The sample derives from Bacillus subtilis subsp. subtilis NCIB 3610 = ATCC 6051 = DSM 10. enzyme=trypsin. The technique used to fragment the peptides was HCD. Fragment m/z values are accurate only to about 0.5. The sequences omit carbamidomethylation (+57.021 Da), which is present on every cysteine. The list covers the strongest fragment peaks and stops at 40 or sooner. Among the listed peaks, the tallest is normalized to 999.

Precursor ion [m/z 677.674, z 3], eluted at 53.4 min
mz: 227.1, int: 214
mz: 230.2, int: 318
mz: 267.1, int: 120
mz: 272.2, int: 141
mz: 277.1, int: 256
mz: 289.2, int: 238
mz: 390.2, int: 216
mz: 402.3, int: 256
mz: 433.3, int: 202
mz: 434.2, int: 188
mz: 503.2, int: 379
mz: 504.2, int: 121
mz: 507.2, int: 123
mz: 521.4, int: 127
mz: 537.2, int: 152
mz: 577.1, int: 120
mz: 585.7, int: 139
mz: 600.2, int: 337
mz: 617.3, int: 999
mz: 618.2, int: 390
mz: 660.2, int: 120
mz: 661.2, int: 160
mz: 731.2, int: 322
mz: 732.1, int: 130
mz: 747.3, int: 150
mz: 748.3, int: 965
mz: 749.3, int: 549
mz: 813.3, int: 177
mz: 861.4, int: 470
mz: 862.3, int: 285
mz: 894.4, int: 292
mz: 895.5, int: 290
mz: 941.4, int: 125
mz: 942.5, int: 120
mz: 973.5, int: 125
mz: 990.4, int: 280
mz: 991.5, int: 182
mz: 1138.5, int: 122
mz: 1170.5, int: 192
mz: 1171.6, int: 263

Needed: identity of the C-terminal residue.
Arginine, i.e. R.

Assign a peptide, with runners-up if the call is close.
TQKPEYFFELMNTINR
Assignment confidence: 0.99

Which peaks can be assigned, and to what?
289.2 = y2, 402.3 = y3, 503.2 = y4, 617.3 = y5, 748.3 = y6, 861.4 = y7, 990.4 = y8, 230.2 = b2, 747.3 = b6, 894.4 = b7, 521.4 = b8^2+, 1170.5 = b9, 585.7 = b9^2+, 973.5 = y8-17, 504.2 = y4 M+1, 618.2 = y5 M+1, 749.3 = y6 M+1, 862.3 = y7 M+1, 991.5 = y8 M+1

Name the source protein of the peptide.
Uncharacterized protease YoaZ (yoaZ, O34947), residues 195 to 210.

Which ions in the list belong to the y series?
y2, y3, y4, y5, y6, y7 and y8.

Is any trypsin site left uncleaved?
Missed cleavages: none.

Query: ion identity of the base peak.
Ion y5 is the peak at m/z 617.3: the last 5 residues (NTINR), charge 1+.